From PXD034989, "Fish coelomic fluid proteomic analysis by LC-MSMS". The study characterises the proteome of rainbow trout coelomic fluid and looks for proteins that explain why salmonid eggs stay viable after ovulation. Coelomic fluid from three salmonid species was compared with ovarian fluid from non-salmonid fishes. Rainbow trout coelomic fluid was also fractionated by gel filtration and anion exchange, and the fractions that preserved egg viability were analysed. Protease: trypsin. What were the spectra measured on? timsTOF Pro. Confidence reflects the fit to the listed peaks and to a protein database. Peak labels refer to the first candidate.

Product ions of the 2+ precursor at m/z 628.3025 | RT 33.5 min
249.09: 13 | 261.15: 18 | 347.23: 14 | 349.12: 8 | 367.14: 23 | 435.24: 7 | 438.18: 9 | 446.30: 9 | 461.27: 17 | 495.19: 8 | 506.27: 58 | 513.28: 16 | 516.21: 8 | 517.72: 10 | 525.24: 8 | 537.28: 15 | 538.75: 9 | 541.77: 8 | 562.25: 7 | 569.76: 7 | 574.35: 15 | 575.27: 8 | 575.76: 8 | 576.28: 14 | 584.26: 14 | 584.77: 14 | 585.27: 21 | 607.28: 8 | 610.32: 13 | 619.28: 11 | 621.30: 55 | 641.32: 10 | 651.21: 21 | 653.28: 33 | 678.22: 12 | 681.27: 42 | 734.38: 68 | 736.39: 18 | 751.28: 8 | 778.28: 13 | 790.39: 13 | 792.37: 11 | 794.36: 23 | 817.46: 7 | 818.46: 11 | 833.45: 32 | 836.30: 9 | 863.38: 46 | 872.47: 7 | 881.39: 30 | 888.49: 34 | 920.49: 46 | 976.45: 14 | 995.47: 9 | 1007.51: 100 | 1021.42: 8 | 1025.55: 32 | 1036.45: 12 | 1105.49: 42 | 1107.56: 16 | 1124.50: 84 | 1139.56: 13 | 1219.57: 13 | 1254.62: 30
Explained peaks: y3+ +YPR (435.24), y4+ +A (506.27), y5+ +D (621.30), y6+ +I (734.38), y7+ +V (833.45), y8+ +S (920.49), y9+ +S (1007.51), b2+ +M(+15.99)T (249.09)
Suggested sequence: M(+15.99)TSSVIDAYPR
Match confidence: 0.99
Measured neutral mass: 1254.590 Da; Residues the ladder does not order: M1-T2, Y9-R11
Likely co-fragmented peptide: NDHAGWLSINK [z=2] - b3+ (367.14), y4+ (461.27), b6+ (681.27), b7+ (794.36), y7+ (817.46), b8+ (881.39), y8+ (888.49), y9+ (1025.55)